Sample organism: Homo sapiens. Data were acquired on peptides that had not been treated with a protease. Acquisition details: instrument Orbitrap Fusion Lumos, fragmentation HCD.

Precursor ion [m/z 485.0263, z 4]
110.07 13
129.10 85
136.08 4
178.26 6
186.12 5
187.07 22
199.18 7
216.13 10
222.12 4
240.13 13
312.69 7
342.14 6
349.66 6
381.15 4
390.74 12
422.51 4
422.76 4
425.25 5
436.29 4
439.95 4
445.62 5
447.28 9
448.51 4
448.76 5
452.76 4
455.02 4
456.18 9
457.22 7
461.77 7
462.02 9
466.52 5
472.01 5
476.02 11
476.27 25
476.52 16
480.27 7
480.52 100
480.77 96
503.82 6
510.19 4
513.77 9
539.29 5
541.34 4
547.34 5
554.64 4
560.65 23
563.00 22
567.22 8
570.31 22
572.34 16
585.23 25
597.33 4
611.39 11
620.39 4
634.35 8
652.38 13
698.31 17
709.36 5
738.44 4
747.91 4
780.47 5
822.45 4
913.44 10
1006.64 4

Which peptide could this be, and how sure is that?
- EKGKNIKIISKIENHEG	99%

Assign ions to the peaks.
ion	m/z
Imm-H	110.07
KG internal	186.12
y(2)-H2O	187.07
SK internal	216.13
b(2)-H2O	240.13
y(3)	342.14
y(6)^2	349.66
ENH internal	381.15
b(7)-H2O^2	390.74
b(4)-H2O	425.25
b(8)-H2O^2	447.28
y(16)^4	452.76
y(4)	456.18
y(8)^2	457.22
prec-H2O^4	480.52
prec-NH3^4	480.77
b(9)-H2O^2	503.82
ENHE internal	510.19
y(9)^2	513.77
b(5)-H2O	539.29
b(10)-H2O^2	547.34
y(15)^3	560.65
y(5)-H2O	567.22
y(10)^2	570.31
y(5)	585.23
b(11)-H2O^2	611.39
b(11)^2	620.39
y(11)^2	634.35
b(6)-H2O	652.38
y(6)	698.31
y(13)^2	747.91
b(7)-H2O	780.47
y(8)	913.44
b(9)-H2O	1006.64